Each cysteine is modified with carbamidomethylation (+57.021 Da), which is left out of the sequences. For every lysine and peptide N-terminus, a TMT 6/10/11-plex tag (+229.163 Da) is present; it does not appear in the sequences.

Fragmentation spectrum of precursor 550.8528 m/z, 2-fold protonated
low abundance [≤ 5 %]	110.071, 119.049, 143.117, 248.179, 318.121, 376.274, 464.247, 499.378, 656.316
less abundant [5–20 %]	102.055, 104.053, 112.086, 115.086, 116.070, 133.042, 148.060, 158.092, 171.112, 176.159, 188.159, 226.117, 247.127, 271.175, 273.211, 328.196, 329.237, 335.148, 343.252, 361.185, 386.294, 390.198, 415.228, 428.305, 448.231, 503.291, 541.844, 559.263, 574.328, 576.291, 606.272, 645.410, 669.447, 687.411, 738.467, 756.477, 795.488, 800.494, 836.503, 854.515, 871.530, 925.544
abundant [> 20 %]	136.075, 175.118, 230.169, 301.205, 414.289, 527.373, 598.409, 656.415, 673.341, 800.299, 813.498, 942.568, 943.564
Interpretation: ALIAASGLR, high, 99%
Backbone bonds with an ion: 8 of 8
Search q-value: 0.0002
Protein's organism: Nematostella vectensis
Precursor neutral mass: 1099.691 Da
Assignments:
y1+ +R: 175.118
y5+: 503.291
y6+ +A: 574.328
y7+ +I: 687.411
y8+ +L: 800.494
b1+ +A: 301.205
b2+ +L: 414.289
b3+ +I: 527.373
b4+ +A: 598.409
b5+ +A: 669.447
b6+ +S: 756.477
b7+ +G: 813.498
y1-NH3+: 158.092
y2-NH3+: 271.175
y3-NH3+: 328.196
y4-NH3+: 415.228
b6-H2O+: 738.467
b7-H2O+: 795.488
a1+: 273.211
a2+: 386.294
a3+: 499.378
prec-H2O++: 541.844
R-NH3 immonium: 112.086
whole tag: 230.169

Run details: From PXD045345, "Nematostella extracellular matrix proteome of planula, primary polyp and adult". Taxonomy: Nematostella vectensis. The proteins had been digested by trypsin. Instrument of acquisition: Q Exactive.